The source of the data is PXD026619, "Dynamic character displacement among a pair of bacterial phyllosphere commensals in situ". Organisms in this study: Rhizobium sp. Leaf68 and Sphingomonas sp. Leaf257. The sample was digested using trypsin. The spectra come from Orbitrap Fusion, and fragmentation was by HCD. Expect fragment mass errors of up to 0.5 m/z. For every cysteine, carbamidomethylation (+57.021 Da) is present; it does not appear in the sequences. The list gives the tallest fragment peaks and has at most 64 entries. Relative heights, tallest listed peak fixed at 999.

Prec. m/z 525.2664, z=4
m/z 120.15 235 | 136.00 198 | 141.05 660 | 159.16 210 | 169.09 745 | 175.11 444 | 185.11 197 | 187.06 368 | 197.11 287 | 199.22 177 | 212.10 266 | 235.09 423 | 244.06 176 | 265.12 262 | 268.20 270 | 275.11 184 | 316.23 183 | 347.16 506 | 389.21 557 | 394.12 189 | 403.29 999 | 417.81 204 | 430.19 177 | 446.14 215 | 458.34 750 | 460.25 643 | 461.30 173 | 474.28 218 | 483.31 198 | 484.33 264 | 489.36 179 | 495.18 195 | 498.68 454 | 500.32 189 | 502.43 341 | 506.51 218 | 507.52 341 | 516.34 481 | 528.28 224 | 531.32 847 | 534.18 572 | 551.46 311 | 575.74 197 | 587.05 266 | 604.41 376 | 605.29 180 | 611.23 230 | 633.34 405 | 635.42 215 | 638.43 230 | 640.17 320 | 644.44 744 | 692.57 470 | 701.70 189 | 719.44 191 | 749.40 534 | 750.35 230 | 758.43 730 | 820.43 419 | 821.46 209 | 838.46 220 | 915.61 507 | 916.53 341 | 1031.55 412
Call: APVAMILHPHPNAGGTMNNR
Probability correct: 99%
Mods: none
Molecular formula: C89H144N30O25S2
Precursor mass error: +0.2 ppm
Explained intensity: 40%
Backbone bonds with an ion: 12 of 19
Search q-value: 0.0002
Precursor neutral mass: 2097.036 Da
Order taken from the database: A1-P2, A4-I6, L7-H8, P9-H10, T16-M17
Explained peaks: [(169.09, "b2"), (175.11, "y1"), (268.20, "b3"), (389.21, "b11+++"), (403.29, "y3"), (516.34, "y10++"), (534.18, "y4 or b10++"), (611.23, "y17+++"), (633.34, "y12++"), (635.42, "y5"), (640.17, "b12++"), (644.44, "y18+++"), (692.57, "y6"), (749.40, "y7"), (750.35, "y7 M+1"), (758.43, "y14++"), (820.43, "y8"), (821.46, "y8 M+1"), (1031.55, "y10")]